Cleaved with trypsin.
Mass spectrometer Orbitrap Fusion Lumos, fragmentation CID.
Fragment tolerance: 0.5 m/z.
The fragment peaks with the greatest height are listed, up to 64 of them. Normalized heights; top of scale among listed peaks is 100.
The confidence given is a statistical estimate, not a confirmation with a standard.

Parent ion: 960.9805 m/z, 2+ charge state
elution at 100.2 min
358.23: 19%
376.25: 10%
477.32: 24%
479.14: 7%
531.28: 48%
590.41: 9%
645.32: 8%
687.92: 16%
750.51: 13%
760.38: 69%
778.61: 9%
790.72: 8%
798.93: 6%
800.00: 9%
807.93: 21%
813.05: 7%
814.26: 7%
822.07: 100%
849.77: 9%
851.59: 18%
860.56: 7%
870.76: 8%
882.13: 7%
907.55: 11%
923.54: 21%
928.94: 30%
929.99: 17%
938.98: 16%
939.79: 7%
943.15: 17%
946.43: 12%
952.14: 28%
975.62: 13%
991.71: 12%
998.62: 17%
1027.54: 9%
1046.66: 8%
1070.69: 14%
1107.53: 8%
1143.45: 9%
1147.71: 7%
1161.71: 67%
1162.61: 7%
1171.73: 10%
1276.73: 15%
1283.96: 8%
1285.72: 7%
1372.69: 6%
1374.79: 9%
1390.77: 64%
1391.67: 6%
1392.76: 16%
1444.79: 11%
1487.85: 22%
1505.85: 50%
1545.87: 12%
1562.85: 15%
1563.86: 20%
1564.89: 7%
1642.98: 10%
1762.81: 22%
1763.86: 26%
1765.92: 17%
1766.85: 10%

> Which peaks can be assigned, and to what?
376.25	y1+ +K(+229.16)
477.32	y2+ +T
590.41	y3+ +I
750.51	y4+ +C(+57.02)
851.59	y5+ +T
998.62	y6+ +F
1161.71	y7+ +Y
1276.73	y8+ +D
1390.77	y9+ +N
1505.85	y10+ +D
1562.85	y11+ +G
531.28	b3+ +(+229.16)-EGD
645.32	b4+ +N
760.38	b5+ +D
923.54	b6+ +Y
1070.69	b7+ +F
1171.73	b8+ +T
1444.79	b10+ +C(+57.02)I
1372.69	y9-H2O+
1487.85	y10-H2O+
1545.87	b11+ or y11-NH3+
952.14	precursor-H2O++
1162.61	y7+ 13C
1391.67	y9+ 13C

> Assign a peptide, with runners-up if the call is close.
(+229.16)-EGDNDYFTC(+57.02)ITK(+229.16)
Confidence in the match: fairly high, 90%
Also possible: -

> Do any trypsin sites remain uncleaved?
None were missed.